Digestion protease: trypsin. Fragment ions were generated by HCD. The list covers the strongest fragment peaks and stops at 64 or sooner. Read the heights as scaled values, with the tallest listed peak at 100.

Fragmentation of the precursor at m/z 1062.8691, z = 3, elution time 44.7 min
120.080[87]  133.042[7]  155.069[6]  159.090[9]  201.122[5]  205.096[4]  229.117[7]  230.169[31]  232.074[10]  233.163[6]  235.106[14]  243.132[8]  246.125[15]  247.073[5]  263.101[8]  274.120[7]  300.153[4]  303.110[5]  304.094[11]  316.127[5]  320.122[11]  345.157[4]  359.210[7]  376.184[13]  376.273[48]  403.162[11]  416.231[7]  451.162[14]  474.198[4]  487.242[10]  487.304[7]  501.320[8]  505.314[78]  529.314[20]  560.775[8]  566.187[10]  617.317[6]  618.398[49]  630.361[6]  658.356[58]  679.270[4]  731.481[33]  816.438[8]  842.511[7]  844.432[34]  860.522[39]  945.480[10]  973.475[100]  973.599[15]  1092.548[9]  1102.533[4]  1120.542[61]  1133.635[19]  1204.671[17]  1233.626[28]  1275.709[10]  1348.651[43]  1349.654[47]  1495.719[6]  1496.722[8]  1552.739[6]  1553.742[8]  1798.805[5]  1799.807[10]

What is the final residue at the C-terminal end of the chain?
The residue is lysine (K).

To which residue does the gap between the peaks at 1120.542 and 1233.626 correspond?
The match is leucine or isoleucine (L/I): gap 113.084, residue mass 113.084.

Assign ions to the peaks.
376.273 -> y1+; 505.314 -> y2+; 618.398 -> y3+; 731.481 -> y4+; 860.522 -> y5+; 973.599 -> y6+; 487.304 -> y6++; 1133.635 -> y7+; 1204.671 -> y8+; 1275.709 -> y9+; 359.210 -> b1+; 416.231 -> b2+; 529.314 -> b3+; 658.356 -> b4+; 844.432 -> b5+; 973.475 -> b6+; 1120.542 -> b7+; 1233.626 -> b8+; 1348.651 -> b9+; 1495.719 -> b10+; 1552.739 -> b11+; 1798.805 -> b13+; 842.511 -> y5-H2O+; 1102.533 -> b7-H2O+; 501.320 -> a3+; 630.361 -> a4+; 816.438 -> a5+; 945.480 -> a6+; 1092.548 -> a7+; 201.122 -> internal-ID-CO; 205.096 -> internal-FG; 229.117 -> internal-ID; 232.074 -> internal-AC(cam); 235.106 -> internal-DF-CO; 243.132 -> internal-IE; 246.125 -> internal-C(cam)I-CO; 247.073 -> internal-MD; 263.101 -> internal-DF; 274.120 -> internal-C(cam)I; 300.153 -> internal-GIE; 303.110 -> internal-AAC(cam); 304.094 -> internal-GMD; 316.127 -> internal-EW; 320.122 -> internal-DFG; 345.157 -> internal-AC(cam)I; 376.184 -> internal-FID; 403.162 -> internal-C(cam)IE; 451.162 -> internal-DFGM; 474.198 -> internal-AC(cam)IE; 120.080 -> imm. F; 133.042 -> imm. C(cam); 159.090 -> imm. W; 230.169 -> whole tag; 1349.654 -> b9+ M+1; 1496.722 -> b10+ M+1; 1553.742 -> b11+ M+1

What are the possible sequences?
(tmt)-EGIEWEFIDFGMDLAAC(cam)IELIEK(tmt)
Probability correct: 99%